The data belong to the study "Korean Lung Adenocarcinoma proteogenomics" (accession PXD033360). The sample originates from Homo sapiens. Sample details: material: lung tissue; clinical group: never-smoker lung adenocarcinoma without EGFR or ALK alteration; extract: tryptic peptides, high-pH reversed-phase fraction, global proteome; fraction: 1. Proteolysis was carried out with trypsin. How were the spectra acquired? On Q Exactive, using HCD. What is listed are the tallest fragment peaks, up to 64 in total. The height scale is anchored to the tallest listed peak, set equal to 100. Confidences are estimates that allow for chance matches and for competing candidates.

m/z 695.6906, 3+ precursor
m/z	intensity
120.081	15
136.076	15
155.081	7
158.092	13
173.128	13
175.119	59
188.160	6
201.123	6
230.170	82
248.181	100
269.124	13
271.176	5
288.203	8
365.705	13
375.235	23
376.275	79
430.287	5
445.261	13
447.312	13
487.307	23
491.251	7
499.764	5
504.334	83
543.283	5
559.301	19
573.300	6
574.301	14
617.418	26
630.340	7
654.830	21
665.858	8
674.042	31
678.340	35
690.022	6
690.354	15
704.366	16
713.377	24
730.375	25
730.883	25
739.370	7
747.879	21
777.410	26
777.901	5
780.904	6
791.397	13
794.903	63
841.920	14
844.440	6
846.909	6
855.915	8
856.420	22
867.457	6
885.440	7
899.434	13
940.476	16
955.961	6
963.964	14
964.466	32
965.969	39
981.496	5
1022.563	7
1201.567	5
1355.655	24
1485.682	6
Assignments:
175.12	y1
288.20	y2
375.24	y3
678.34	y6
777.41	y7
940.48	y8
1355.66	y12
445.26	b2
574.30	b3
365.71	b4++
499.76	b7++
573.30	b8++
654.83	b9++
704.37	b10++
747.88	b11++
791.40	b12++
855.92	b13++
899.43	b14++
158.09	y1-NH3
271.18	y2-NH3
713.38	b4-NH3
867.46	b6-NH3
981.50	b7-NH3
491.25	b7-NH3++
739.37	b11-NH3++
846.91	b13-H2O++
690.02	parent-NH3+++
269.12	internal-PGN
120.08	immonium F
136.08	immonium Y
230.17	cleaved tag
690.35	parent-NH3+++ isotope
ID: (+229.16)-SQERPGNFYVSSESIR
Confidence: confident
Modifications: a TMT 6/10/11-plex tag on the N-terminus
Calculated monoisotopic mass: 2084.0490 Da
Error: +0.5 ppm
Matched intensity: 44%
Cleavages seen: 12 of 15
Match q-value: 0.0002
Protein match: Phosphoinositide 3-kinase adapter protein 1 (PIK3AP1, Q6ZUJ8)
Residues: 562-577
Precursor neutral mass: 2084.050 Da
Order taken from the database: S1-Q2, P5-N7